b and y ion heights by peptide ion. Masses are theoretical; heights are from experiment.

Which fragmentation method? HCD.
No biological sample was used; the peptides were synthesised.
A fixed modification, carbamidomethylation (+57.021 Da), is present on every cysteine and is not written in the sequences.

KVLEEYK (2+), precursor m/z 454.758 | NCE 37
147.113 [69] "y1"
228.171 [10] "b2"
310.176 [100] "y2"
341.255 [5] "b3"
439.219 [31] "y3"
470.297 [5] "b4"
568.261 [24] "y4"
599.340 [5] "b5"
681.345 [52] "y5"
780.414 [24] "y6"

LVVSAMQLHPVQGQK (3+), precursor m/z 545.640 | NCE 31
147.113 [13] "y1"
213.160 [85] "b2"
275.171 [1] "y2"
312.228 [5] "b3"
332.193 [16] "y3"
397.219 [3] "y7^2"
460.251 [12] "y4"
517.791 [6] "y9^2"
559.320 [5] "y5"
583.311 [24] "y10^2"
618.830 [24] "y11^2"
656.373 [85] "y6"
662.346 [68] "y12^2"
711.880 [100] "y13^2"
761.414 [12] "y14^2"
793.432 [43] "y7"
906.516 [21] "y8"
1034.574 [10] "y9"
1165.615 [6] "y10"
1236.652 [3] "y11"

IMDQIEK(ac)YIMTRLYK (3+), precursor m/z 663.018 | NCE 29
147.113 [5] "y1"
245.132 [14] "b2"
310.176 [5] "y2"
360.159 [4] "b3"
423.260 [2] "y3"
488.217 [5] "b4"
544.302 [1] "y8^2"
579.361 [4] "y4"
601.301 [1] "b5"
629.355 [3] "y9^2"
680.409 [6] "y5"
693.876 [15] "y10^2"
750.418 [21] "y11^2"
811.449 [16] "y6"
814.447 [12] "y12^2"
871.961 [100] "y13^2"
924.534 [11] "y7"
937.481 [60] "y14^2"
1063.513 [1] "b8"
1087.597 [11] "y8"
1257.702 [6] "y9"
1386.745 [7] "y10"

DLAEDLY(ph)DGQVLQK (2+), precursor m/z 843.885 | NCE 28
147.113 [20] "y1"
229.118 [72] "b2"
275.171 [24] "y2"
300.155 [54] "b3"
388.255 [40] "y3"
429.198 [17] "b4"
487.324 [20] "y4"
544.225 [23] "b5"
572.276 [12] "y9^2"
615.382 [3] "y5"
629.789 [10] "y10^2"
657.309 [8] "b6"
672.404 [32] "y6"
694.311 [3] "y11^2"
729.829 [8] "y12^2"
787.431 [55] "y7"
900.339 [4] "b7"
1030.460 [100] "y8"
1143.545 [44] "y9"
1200.446 [3] "b10"
1258.572 [83] "y10"
1299.514 [3] "b11"
1387.614 [27] "y11"
1458.651 [15] "y12"

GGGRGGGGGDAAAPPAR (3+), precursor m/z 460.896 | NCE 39
115.050 [3] "b2"
172.072 [2] "b3"
172.108 [2] "y3^2"
175.119 [20] "y1"
220.634 [23] "y4^2"
246.156 [3] "y2"
278.633 [2] "b8^2"
307.144 [2] "b9^2"
327.190 [1] "y7^2"
328.173 [4] "b4"
343.209 [35] "y3"
364.657 [17] "b10^2"
385.194 [2] "b5"
400.176 [6] "b11^2"
440.262 [100] "y4"
442.216 [3] "b6"
499.237 [6] "b7"
511.299 [34] "y5"
556.259 [8] "b8"
582.336 [19] "y6"
613.280 [13] "b9"
653.373 [3] "y7"
728.307 [90] "b10"
799.344 [25] "b11"
870.381 [8] "b12"
941.418 [1] "b13"

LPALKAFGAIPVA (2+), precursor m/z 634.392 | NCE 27
189.123 [2] "y2"
211.144 [2] "b2"
282.181 [2] "b3"
286.176 [100] "y3"
395.265 [1] "b4"
399.260 [3] "y4"
435.266 [2] "b9^2"
491.808 [5] "b10^2"
523.360 [2] "b5"
540.334 [10] "b11^2"
577.850 [2] "y12^2"
589.868 [4] "b12^2"
594.397 [2] "b6"
741.466 [3] "b7"
869.524 [17] "b9"
982.608 [74] "b10"
1057.641 [2] "y11"

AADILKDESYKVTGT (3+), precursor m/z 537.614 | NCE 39
120.066 [34] "y1"
143.081 [100] "b2"
177.087 [19] "y2"
258.108 [70] "b3"
278.135 [10] "y3"
371.193 [11] "b4"
377.203 [3] "y4"
484.277 [2] "b5"
505.298 [16] "y5"
564.283 [11] "y10^2"
620.825 [3] "y11^2"
668.361 [6] "y6"
727.398 [2] "b7"
734.880 [1] "y13^2"
755.393 [4] "y7"
856.441 [2] "b8"
884.436 [3] "y8"
999.463 [8] "y9"
1127.558 [5] "y10"
1240.642 [1] "y11"